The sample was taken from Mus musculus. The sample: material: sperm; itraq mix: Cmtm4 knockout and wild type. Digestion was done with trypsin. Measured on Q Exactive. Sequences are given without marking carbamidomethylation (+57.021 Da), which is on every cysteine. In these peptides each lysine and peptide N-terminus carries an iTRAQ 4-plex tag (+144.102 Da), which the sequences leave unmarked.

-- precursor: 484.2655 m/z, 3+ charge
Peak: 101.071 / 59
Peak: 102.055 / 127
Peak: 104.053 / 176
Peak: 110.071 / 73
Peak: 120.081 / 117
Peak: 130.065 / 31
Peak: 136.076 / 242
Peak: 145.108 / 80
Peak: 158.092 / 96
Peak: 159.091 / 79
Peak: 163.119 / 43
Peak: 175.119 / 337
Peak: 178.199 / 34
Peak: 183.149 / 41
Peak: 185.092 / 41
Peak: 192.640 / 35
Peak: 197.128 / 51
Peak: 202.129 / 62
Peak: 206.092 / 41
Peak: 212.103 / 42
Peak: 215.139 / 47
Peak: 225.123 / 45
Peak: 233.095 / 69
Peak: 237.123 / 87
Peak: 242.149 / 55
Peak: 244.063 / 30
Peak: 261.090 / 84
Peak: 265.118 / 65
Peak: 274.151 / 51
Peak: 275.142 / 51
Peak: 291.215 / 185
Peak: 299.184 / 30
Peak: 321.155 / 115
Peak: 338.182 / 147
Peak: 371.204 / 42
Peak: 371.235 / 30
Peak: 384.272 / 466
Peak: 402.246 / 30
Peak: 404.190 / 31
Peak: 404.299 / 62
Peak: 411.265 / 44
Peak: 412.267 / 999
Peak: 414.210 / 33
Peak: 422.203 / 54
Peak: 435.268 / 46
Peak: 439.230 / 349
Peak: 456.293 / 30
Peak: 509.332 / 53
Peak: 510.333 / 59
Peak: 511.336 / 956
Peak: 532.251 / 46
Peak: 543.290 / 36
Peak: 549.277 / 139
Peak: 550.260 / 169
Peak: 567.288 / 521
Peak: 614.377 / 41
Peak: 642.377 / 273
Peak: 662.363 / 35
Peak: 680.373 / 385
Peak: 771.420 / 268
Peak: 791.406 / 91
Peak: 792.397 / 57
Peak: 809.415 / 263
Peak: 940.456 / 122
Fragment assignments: 175.119 is y1 +R | 338.182 is y2 +Y | 439.230 is y3 +T | 567.288 is y4 +Q | 680.373 is y5 +L | 809.415 is y6 +E | 940.456 is y7 +M | 202.129 is b1 +G | 299.184 is b2 +P | 412.267 is b3 +I | 511.336 is b4 +V | 642.377 is b5 +M | 771.420 is b6 +E | 158.092 is y1-NH3 | 321.155 is y2-NH3 | 422.203 is y3-NH3 | 549.277 is y4-H2O | 550.260 is y4-NH3 | 275.142 is y4-H2O 2+ | 662.363 is y5-H2O | 791.406 is y6-H2O | 384.272 is a3 | 614.377 is a5 | 233.095 is int ME-CO | 237.123 is int TY-CO | 242.149 is int LQ | 261.090 is int ME | 265.118 is int TY | 101.071 is imm. Q | 102.055 is imm. E | 104.053 is imm. M | 136.076 is imm. Y | 145.108 is intact tag
Proposed sequence: GPIVMELQTYR (confidence 99%)
Chemical formula: C62[13C]3H107N16[15N]O18S | Theoretical neutral mass: 1449.7772 Da | Bond coverage: 10 of 10 | Source protein: Pyruvate dehydrogenase E1 component subunit alpha, testis-specific form, mitochondrial (Pdha2, P35487) | Residues: 279-289 | Organism: Mus musculus | Order taken from the database: none